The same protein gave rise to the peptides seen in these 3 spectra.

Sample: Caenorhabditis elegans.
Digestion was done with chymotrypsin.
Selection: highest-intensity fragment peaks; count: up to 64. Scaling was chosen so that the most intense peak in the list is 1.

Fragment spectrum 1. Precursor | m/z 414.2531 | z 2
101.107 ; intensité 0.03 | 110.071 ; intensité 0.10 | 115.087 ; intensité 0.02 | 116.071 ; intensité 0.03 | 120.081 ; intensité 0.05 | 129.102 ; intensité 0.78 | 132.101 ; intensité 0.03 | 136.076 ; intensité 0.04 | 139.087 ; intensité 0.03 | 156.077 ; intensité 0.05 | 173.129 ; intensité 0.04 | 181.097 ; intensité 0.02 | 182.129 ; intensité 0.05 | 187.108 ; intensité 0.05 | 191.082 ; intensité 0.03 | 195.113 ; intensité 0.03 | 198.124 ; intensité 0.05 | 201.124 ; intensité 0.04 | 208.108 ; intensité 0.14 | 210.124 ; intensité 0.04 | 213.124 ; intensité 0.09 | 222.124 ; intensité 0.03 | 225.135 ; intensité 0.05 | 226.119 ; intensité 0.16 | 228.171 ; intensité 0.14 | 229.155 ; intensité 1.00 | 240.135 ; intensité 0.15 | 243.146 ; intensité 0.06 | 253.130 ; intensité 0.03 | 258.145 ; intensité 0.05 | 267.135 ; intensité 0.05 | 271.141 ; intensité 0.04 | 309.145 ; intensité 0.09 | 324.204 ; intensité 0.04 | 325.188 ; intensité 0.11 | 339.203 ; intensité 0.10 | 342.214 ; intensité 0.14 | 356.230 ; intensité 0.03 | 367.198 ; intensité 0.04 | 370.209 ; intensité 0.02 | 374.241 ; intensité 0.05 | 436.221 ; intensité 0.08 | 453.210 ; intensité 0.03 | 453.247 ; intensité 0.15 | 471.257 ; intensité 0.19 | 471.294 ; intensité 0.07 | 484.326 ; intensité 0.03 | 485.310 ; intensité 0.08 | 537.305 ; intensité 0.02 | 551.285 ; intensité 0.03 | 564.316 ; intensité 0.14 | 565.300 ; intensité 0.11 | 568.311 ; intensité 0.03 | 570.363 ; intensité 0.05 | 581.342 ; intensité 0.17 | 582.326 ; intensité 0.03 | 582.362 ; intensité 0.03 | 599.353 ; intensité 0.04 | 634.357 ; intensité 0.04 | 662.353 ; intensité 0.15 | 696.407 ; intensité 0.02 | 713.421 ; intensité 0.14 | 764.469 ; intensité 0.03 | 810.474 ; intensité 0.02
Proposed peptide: KEVKNPL
Match probability: 95%
Peak annotations:
- 101.107: a1
- 132.101: y1
- 229.155: y2
- 240.135: b2-H2O
- 258.145: b2
- 325.188: y3-H2O
- 339.203: b3-H2O
- 342.214: VKN internal
- 471.257: EVKN internal
- 471.294: y4
- 485.310: b4
- 570.363: y5
- 581.342: b5-H2O
- 582.326: b5-NH3
- 599.353: b5
- 696.407: b6

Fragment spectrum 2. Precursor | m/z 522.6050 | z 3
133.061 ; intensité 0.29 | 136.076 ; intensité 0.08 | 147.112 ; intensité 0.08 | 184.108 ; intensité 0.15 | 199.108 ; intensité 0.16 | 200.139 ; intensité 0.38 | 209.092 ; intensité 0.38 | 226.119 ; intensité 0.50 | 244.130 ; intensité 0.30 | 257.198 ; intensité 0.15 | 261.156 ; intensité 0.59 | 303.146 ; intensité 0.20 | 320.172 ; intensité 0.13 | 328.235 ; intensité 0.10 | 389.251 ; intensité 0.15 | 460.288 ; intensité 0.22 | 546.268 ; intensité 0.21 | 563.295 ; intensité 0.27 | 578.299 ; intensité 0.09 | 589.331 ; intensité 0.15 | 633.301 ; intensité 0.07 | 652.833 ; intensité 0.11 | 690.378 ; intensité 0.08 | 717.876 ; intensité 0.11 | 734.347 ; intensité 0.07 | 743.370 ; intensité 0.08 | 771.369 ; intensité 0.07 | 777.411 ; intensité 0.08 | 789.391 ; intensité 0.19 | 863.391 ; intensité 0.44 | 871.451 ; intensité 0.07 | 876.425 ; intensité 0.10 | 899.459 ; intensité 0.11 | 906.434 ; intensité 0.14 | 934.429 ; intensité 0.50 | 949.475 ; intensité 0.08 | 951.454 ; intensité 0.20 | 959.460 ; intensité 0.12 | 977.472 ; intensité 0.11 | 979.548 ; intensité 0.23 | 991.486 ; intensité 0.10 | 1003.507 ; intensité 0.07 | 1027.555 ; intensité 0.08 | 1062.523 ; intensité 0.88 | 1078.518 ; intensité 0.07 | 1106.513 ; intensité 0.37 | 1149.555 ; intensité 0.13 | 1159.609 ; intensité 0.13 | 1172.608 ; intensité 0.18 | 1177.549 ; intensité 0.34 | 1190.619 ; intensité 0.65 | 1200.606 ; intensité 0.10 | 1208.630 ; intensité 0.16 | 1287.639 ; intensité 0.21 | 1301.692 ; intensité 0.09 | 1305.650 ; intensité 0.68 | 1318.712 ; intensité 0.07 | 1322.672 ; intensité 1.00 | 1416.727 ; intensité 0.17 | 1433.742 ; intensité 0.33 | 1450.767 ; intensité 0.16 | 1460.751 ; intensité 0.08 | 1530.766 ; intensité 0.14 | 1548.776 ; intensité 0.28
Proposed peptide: DKYRPESTEAKKN
Match probability: 99%
Peak annotations:
- 133.061: y1
- 136.076: immonium Y
- 200.139: AK internal
- 226.119: b2-H2O
- 244.130: b2
- 257.198: KK internal
- 261.156: y2
- 320.172: YR internal
- 328.235: AKK internal
- 389.251: y3
- 460.288: y4
- 546.268: b4-NH3
- 563.295: b4
- 589.331: y5
- 652.833: y11-H2O 2+
- 690.378: y6
- 777.411: y7
- 789.391: b6
- 876.425: b7
- 949.475: a8
- 959.460: b8-H2O
- 977.472: b8
- 1003.507: y9
- 1078.518: a9
- 1106.513: b9
- 1149.555: a10
- 1159.609: y10
- 1177.549: b10
- 1287.639: b11-H2O
- 1305.650: b11
- 1322.672: y11
- 1416.727: b12-NH3
- 1433.742: b12
- 1450.767: y12

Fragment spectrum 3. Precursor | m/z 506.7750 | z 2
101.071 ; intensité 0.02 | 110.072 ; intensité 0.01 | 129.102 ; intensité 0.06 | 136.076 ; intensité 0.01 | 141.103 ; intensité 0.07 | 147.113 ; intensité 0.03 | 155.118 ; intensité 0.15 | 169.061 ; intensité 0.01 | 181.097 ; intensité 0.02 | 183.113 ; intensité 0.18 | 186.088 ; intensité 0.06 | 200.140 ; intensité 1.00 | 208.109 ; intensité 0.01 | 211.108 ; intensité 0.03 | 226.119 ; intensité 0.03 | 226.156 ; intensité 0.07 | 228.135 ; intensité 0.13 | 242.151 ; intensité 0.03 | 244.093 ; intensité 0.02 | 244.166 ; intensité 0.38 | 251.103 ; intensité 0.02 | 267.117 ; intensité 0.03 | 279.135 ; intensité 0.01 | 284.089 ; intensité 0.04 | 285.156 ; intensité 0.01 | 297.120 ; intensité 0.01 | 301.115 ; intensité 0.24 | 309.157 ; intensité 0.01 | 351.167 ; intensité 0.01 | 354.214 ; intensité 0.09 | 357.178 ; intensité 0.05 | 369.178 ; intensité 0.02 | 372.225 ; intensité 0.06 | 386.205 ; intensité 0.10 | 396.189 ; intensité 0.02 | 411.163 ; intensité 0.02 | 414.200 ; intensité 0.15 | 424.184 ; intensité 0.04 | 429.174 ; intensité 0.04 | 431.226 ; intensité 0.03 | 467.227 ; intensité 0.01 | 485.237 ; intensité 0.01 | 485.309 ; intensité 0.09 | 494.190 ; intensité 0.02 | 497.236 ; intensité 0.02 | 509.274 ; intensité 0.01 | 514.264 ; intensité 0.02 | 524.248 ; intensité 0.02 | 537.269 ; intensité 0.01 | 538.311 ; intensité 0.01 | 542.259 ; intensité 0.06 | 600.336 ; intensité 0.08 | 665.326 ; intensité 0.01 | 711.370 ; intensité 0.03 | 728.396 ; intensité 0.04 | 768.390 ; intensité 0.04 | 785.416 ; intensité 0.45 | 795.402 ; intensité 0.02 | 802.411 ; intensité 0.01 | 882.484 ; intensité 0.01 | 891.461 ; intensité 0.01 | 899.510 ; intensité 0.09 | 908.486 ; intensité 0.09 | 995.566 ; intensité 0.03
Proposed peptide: NIGQDIQPK
Match probability: 99%
Peak annotations:
- 101.071: immonium Q
- 129.102: y1-H2O
- 147.113: y1
- 186.088: GQ internal
- 200.140: a2
- 211.108: b2-NH3
- 226.119: QP internal
- 226.156: y2-H2O
- 228.135: b2
- 242.151: IQ internal
- 244.093: QD internal
- 244.166: y2
- 285.156: b3
- 301.115: GQD internal
- 354.214: y3-H2O
- 357.178: QDI internal
- 372.225: y3
- 396.189: b4-NH3
- 414.200: IGQD internal
- 485.237: QDIQ internal
- 485.309: y4
- 600.336: y5
- 711.370: y6-NH3
- 728.396: y6
- 768.390: y7-NH3
- 785.416: y7

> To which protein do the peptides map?
Large ribosomal subunit protein eL8 (rpl-7A, Q966C6).

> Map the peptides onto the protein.
KEVKNPL (26-32), NIGQDIQPK (41-49), DKYRPESTEAKKN (101-113).

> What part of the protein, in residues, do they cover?
Of the 265 residues in the protein, the peptides cover 29, or 11%.